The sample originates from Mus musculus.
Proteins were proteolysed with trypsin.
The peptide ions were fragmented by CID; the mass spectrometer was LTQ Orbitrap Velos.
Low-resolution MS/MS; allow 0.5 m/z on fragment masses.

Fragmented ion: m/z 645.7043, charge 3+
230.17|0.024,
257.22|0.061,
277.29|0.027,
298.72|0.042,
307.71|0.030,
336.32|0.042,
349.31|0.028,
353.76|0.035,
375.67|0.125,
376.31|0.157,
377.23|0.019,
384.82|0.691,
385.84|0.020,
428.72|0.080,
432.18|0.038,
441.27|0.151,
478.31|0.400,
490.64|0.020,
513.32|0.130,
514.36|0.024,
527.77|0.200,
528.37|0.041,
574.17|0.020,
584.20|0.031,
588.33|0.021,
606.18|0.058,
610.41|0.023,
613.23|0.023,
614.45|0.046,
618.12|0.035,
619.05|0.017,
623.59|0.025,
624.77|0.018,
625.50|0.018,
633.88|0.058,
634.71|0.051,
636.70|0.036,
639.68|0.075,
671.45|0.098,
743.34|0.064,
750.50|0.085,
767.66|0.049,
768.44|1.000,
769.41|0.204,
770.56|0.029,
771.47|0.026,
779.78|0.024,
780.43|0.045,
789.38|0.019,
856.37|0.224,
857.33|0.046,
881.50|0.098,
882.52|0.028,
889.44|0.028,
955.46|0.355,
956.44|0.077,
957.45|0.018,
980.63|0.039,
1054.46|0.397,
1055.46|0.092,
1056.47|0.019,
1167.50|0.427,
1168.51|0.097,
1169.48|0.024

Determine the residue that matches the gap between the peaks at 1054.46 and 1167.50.
The spacing of 113.04 matches leucine or isoleucine (L/I), whose residue mass is 113.08.

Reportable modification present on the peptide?
Yes, the following: a TMT 6/10/11-plex tag on the N-terminus, N-ethylmaleimide on C4 and a TMT 6/10/11-plex tag on K13.

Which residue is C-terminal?
K, that is, lysine.

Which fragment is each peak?
| m/z | ion |
|---|---|
| 257.22 | y2 2+ |
| 307.71 | y3 2+ |
| 336.32 | y4 2+ |
| 376.31 | y1 |
| 377.23 | y1 13C |
| 384.82 | y5 2+ |
| 441.27 | y6 2+ |
| 478.31 | b6 2+ |
| 513.32 | y2 |
| 514.36 | y2 13C |
| 527.77 | b7 2+ |
| 614.45 | y3 |
| 671.45 | y4 |
| 743.34 | b4 |
| 750.50 | y5-H2O |
| 768.44 | y5 |
| 769.41 | y5 13C |
| 780.43 | b12 2+ |
| 856.37 | b5 |
| 857.33 | b5 13C |
| 881.50 | y6 |
| 882.52 | y6 13C |
| 955.46 | b6 |
| 956.44 | b6 13C |
| 980.63 | y7 |
| 1054.46 | b7 |
| 1055.46 | b7 13C |
| 1167.50 | b8 |
| 1168.51 | b8 13C |

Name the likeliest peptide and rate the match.
(tmt)-NNGC(nem)LVVLPGTHK(tmt)
Est. probability: 99%

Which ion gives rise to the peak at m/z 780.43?
That peak, m/z 780.43, is b12 2+: the first 12 residues (NNGCLVVLPGTH), charge 2+.

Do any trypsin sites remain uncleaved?
No site was missed.